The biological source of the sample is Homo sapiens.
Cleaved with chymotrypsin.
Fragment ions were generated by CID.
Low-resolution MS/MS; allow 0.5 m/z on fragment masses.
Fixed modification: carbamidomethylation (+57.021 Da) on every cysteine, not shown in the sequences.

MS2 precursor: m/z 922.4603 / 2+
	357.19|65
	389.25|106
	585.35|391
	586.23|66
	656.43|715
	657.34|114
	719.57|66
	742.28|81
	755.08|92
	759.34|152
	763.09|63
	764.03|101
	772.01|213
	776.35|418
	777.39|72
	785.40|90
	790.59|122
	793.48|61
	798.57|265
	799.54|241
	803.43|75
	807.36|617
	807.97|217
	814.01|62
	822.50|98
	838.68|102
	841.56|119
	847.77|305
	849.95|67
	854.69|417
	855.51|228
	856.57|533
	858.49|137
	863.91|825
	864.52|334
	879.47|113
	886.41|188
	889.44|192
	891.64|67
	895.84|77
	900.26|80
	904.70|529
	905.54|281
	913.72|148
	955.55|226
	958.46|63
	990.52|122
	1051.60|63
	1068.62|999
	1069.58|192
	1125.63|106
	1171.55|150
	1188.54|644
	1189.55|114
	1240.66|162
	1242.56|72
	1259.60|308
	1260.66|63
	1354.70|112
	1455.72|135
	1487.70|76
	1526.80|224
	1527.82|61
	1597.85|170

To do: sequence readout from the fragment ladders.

The neutral mass calculated from the precursor m/z 922.4603 and charge 2+ is 1842.906 Da.

Start at 19.018 (water plus a proton) and follow the y series from the C-terminus:
y 389.25: +370.23 = residues left unassigned
y 776.35: +387.10 = residues left unassigned
y 889.44: +113.09 = L/I
y 990.52: +101.08 = T
y 1188.54: +198.02 = maybe P + T, or V + V; order not shown
y 1259.60: +71.06 = A
y 1487.70: +228.10 = maybe D + L/I, or E + V, or M + P, or N + N; order not shown
Subtract the last y ion from the whole peptide (MH+): 356.21 = residues left unassigned

Here is the b series, read from the N-terminus and starting from a proton (1.007):
b 357.19: +356.18 = residues left unassigned
b 585.35: +228.16 = maybe D + L/I, or E + V, or M + P, or N + N; order not shown
b 656.43: +71.08 = A
b 854.69: +198.26 = maybe P + T, or V + V; order not shown
b 955.55: +100.86 = T
b 1068.62: +113.07 = L/I
b 1125.63: +57.01 = G
b 1240.66: +115.03 = D
b 1354.70: +114.04 = N
b 1455.72: +101.02 = T
b 1526.80: +71.08 = A
b 1597.85: +71.05 = A
Remainder from the last b ion to MH+ minus water: 228.05 = maybe D + L/I, or E + V, or M + P, or N + N; order not shown

Sequence with mass gaps: [gap 356.18][gap 228.16]A[gap 198.26]TLGDNTAA[gap 228.05]. I and L are not distinguished.

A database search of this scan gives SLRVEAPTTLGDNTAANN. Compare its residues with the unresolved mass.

The gap of 356.18 is SLR, calculated 356.217.
The gap of 228.16 is VE, calculated 228.111.
The gap of 198.26 is PT, calculated 198.100.
The gap of 228.05 is NN, calculated 228.086.
Whole peptide: calculated 1842.907 Da, measured 1842.906.

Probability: 99%
Peak labels: 1068.62 is b10, 656.43 is b6, 1188.54 is y12, 856.57 is b17++, 776.35 is y8, 854.69 is b8, 585.35 is b5, 1259.60 is y13, 855.51 is b8 isotope, 955.55 is b9, 1526.80 is b15, 889.44 is y9, 1069.58 is b10 isotope, 1597.85 is b16, 1240.66 is b12, 759.34 is y8-NH3, 1171.55 is y12-NH3, 913.72 is parent-H2O++, 1455.72 is b14, 990.52 is y10, 1189.55 is y12 isotope, 657.34 is b6 isotope, 1354.70 is b13, 389.25 is y4, 1125.63 is b11, 764.03 is b15++, 822.50 is y16++, 1487.70 is y15, 1242.56 is y13-NH3, 777.39 is y8 isotope, 357.19 is b3, 1051.60 is b10-NH3, 1260.66 is y13 isotope, 1527.82 is b15 isotope